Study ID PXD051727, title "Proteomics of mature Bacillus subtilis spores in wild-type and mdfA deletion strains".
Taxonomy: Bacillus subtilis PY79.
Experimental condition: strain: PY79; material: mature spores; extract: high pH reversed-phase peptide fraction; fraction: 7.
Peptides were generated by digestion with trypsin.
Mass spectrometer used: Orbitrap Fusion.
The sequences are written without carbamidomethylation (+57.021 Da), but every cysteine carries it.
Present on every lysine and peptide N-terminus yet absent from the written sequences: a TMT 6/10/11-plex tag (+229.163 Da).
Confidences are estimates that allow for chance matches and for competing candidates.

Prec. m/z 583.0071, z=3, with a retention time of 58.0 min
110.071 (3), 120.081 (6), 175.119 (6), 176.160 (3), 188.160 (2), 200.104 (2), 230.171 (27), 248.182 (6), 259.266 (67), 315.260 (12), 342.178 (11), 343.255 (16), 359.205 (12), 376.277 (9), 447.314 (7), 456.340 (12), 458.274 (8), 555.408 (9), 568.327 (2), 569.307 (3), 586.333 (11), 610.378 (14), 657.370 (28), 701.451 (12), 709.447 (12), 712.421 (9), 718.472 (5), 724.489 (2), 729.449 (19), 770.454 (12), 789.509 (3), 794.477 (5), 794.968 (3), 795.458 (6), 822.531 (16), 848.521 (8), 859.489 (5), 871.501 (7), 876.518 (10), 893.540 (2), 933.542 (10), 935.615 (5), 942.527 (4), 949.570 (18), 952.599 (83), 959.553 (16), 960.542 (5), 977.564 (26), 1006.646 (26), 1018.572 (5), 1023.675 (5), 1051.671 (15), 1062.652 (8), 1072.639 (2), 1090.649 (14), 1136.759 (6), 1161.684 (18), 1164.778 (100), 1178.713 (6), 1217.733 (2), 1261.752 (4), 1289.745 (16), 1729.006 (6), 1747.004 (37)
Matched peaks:
y1 +R 175.119
y3 +PS 359.205
y4 +V 458.274
y5 +Q 586.333
y6 +A 657.370
y7 +I 770.454
y8 +T 871.501
y9 +F 1018.572
b4 729.449
b5 +F 876.518
b6 +T 977.564
b7 +I 1090.649
b8 +A 1161.684
b9 +Q 1289.745
y3-NH3 342.178
y5-H2O 568.327
y5-NH3 569.307
b4-NH3 712.421
b5-NH3 859.489
b6-H2O 959.553
b6-NH3 960.542
b7-H2O 1072.639
a4 701.451
a5 848.521
a6 949.570
a7 1062.652
a9 1261.752
precursor 1747.004
imm. F 120.081
intact tag 230.171
ID: RTIEFTIAQVPSR
Reliability: firm
Modifications: only the fixed ones | Calculated mass: 1745.9991 Da | Cleavages seen: 8 of 12 | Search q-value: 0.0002 | Species: Bacillus subtilis